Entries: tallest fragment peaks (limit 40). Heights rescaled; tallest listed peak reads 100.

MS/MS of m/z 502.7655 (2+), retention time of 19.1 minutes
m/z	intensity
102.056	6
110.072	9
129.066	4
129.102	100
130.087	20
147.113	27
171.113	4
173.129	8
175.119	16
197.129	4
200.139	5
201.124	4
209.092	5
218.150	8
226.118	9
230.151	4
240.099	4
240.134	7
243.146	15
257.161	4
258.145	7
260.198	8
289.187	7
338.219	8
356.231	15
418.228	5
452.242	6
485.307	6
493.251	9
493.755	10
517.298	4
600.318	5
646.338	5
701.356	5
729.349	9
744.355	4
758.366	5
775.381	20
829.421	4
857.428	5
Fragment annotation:
- imm(E), 102.056
- y1-H2O, 129.102
- y1-NH3, 130.087
- y1, 147.113
- y2-H2O, 200.139
- y2-NH3, 201.124
- y2, 218.150
- b2, 230.151
- y3, 289.187
- y4, 418.228
- y8²⁺, 452.242
- y5, 517.298
- y6, 646.338
- y7, 775.381
Suggested sequence: TKEEVEAAK
Confidence in the match: confident
Formula: C42H73N11O17; Error: -2.1 ppm; Organism: Homo sapiens; Neutral mass: 1003.516 Da; Order not fixed by the main ion series: none

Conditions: The analysed material came from Homo sapiens. Conditions of this sample: run type: fraction series; material: kidney cortex biopsy, pooled; fraction: gel slice 11. Protease used: trypsin. Instrument of acquisition: Q Exactive HF.